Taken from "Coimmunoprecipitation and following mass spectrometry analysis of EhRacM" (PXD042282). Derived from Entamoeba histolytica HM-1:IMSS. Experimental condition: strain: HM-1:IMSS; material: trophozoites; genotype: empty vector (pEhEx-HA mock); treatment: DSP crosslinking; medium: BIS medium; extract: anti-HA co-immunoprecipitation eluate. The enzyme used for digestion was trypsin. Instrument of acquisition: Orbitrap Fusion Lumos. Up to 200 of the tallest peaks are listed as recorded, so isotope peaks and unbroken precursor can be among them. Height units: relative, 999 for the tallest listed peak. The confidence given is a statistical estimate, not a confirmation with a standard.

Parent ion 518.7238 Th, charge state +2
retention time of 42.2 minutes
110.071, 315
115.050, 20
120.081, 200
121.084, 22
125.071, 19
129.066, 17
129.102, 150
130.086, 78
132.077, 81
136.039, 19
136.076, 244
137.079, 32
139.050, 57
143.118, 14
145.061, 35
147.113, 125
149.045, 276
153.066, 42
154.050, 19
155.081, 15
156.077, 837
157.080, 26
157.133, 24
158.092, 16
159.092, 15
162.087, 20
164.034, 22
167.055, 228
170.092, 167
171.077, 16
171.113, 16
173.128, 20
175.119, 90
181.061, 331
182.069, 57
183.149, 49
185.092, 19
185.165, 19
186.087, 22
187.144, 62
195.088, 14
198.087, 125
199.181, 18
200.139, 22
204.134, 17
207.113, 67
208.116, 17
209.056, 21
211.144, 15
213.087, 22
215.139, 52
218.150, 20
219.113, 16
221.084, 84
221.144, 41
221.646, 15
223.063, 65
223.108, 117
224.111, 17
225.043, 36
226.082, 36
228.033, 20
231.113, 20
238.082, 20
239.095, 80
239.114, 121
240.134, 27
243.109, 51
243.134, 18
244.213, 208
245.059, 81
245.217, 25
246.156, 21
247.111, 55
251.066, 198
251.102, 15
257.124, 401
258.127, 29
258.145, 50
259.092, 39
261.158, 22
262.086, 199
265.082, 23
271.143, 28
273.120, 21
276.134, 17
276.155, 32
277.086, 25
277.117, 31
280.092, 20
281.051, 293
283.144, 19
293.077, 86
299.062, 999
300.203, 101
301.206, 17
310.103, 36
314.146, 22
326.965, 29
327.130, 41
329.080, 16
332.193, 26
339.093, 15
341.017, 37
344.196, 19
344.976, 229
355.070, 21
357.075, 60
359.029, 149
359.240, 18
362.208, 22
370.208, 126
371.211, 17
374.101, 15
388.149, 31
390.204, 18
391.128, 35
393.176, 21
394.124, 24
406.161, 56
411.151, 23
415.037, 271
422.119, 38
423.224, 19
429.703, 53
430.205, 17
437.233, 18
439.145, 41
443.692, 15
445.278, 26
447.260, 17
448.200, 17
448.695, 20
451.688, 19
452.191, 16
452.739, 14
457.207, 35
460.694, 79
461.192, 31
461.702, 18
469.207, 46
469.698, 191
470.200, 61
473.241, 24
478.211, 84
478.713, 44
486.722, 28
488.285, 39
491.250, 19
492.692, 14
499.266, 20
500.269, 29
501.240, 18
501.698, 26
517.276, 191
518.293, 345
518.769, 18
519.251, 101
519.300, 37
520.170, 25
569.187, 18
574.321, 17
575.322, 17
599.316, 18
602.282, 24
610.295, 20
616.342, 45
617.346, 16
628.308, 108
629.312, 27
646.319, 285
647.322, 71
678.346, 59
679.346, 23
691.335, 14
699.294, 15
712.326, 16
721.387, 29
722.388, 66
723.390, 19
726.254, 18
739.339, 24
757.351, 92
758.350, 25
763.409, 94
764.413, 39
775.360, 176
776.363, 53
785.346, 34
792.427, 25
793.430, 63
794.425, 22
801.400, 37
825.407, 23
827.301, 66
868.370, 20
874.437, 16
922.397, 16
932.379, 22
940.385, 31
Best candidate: NM[+15.9949]EEFLTH
Confidence: 99%
Modified residues: oxidation on M2; Elemental formula: C44H65N11O16S; Monoisotopic mass: 1035.4331 Da; Error: -0.1 ppm; Intensity explained: 28%; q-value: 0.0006; Taxon: Entamoeba histolytica
Labelled peaks: 156.077 [y1] | 257.124 [y2] | 370.208 [y3] | 646.319 [y5] | 775.360 [y6] | 922.397 [y7] | 262.086 [b2] | 391.128 [b3] | 239.114 [y2-18] | 499.266 [y4-18] | 628.308 [y5-18] | 757.351 [y6-18] | 198.087 [b2-64] | 245.059 [b2-17] | 327.130 [b3-64] | 374.101 [b3-17] | 486.722 [parent-64^2] | 344.196 [internal-FLT-18] | 362.208 [internal-FLT] | 388.149 [internal-EEF-18] | 390.204 [internal-EFL] | 406.161 [internal-EEF] | 491.250 [internal-EFLT] | 110.071 [H immonium] | 120.081 [F immonium] | 121.084 [F immonium+i] | 157.080 [y1+i] | 258.127 [y2+i] | 371.211 [y3+i] | 629.312 [y5-18+i] | 647.322 [y5+i] | 758.350 [y6-18+i] | 776.363 [y6+i]
Looks chimeric with: NQAFELNAK (2+, m/z 517.77): 147.113 [y1] | 218.150 [y2] | 243.109 [b2] | 314.146 [b3] | 332.193 [y3] | 445.278 [y4] | 574.321 [y5] | 721.387 [y6] | 792.427 [y7]